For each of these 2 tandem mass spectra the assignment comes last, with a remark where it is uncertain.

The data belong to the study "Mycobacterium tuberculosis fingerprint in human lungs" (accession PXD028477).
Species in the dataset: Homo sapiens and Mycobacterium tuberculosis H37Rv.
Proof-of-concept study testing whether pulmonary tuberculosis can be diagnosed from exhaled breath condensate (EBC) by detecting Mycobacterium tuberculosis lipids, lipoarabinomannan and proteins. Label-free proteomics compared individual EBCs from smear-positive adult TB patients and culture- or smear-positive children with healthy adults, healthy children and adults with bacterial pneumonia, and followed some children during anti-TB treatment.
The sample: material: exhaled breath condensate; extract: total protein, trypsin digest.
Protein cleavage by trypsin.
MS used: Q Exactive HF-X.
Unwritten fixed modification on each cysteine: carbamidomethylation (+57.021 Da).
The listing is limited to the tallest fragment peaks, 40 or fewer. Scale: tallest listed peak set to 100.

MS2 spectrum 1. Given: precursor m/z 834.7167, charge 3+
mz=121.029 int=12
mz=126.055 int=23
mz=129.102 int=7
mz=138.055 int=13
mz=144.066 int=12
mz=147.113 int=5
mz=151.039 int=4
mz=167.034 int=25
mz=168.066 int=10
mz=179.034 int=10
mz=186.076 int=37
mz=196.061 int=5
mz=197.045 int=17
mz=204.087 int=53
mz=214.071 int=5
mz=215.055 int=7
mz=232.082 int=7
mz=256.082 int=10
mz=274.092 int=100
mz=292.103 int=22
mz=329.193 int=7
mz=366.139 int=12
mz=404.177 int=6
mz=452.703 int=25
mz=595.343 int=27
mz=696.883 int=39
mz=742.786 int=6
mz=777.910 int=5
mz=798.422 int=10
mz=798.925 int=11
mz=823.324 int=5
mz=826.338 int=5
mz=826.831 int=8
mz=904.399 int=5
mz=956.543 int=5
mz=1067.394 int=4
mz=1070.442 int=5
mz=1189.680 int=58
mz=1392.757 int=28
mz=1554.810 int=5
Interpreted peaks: no ion series assigned
Putative peptide: no reliable match

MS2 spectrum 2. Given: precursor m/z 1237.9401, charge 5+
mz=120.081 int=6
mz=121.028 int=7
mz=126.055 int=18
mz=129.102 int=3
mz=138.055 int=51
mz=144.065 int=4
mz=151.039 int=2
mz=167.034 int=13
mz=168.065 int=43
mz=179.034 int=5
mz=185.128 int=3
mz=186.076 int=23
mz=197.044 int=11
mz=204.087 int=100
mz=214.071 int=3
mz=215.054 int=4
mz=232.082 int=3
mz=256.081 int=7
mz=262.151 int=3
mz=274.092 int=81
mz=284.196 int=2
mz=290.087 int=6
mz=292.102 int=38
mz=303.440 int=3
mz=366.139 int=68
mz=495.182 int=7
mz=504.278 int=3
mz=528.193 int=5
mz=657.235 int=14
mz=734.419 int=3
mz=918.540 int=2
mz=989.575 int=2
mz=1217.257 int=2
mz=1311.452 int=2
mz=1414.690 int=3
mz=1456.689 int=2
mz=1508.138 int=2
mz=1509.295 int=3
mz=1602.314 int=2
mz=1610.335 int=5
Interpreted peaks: no ion series assigned
Putative peptide: no reliable match